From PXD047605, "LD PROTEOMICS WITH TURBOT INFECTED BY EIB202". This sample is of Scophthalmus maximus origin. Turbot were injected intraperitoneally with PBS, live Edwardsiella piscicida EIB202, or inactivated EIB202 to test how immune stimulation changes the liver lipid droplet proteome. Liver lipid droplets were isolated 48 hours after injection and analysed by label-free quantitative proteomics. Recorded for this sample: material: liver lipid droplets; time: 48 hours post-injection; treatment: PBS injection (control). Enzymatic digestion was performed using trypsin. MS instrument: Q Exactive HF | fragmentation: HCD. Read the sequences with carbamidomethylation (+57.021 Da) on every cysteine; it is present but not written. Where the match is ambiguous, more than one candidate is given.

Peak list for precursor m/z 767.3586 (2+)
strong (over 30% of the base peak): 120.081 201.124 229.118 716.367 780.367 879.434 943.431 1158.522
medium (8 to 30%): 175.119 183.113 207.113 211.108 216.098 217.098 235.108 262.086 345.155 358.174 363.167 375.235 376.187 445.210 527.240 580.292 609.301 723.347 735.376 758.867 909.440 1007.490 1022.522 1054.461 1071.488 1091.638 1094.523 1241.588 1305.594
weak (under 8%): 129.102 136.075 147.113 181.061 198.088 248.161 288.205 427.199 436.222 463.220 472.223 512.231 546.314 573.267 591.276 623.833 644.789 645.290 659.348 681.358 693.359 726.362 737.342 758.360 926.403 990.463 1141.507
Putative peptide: EVFSQYGNSM[Oxidation]SIR (0.90)
PTMs: oxidation on M10
Formula: C65H100N18O23S
Calculated mass: 1532.6929 Da
Precursor error: +6.3 ppm
Intensity explained: 84%
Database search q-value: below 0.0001
Observed mass: 1532.703 Da
Residues whose order the peaks leave open: E1-V2, S9-M10
Fragment matches:
- 120.081: Imm-F
- 136.075: Imm-Y
- 175.119: y_1
- 198.088: int. SQ-18
- 201.124: a_2
- 207.113: int. FS-28
- 211.108: b_2-18
- 216.098: int. SQ
- 217.098: int. FS-18
- 229.118: b_2
- 235.108: int. FS
- 288.205: y_2
- 345.155: int. FSQ-18
- 358.174: b_3-18
- 363.167: int. FSQ
- 375.235: y_3
- 376.187: b_3
- 445.210: b_4-18
- 463.220: b_4
- 472.223: y_8^2
- 527.240: y_9-18^2
- 573.267: b_5-18
- 591.276: b_5
- 609.301: y_5
- 644.789: y_11-17^2
- 645.290: y_11-17^2 M+1
- 659.348: y_6-64
- 716.367: y_7-64
- 723.347: y_6
- 758.360: precursor-18^2
- 758.867: precursor-18^2 M+1
- 780.367: y_7
- 879.434: y_8-64
- 926.403: y_8-17
- 943.431: y_8
- 1007.490: y_9-64
- 1054.461: y_9-17
- 1071.488: y_9
- 1094.523: y_10-64
- 1141.507: y_10-17
- 1158.522: y_10
- 1241.588: y_11-64
- 1305.594: y_11
Likely co-fragmented peptide: NM[Oxidation]LHITDTGVGMTK (2+), giving y_1 147.113, y_2 248.161, b_2 262.086, y_4 436.222, b_4 512.231, y_7 693.359, b_6 726.362, y_9 909.440, y_10 1022.522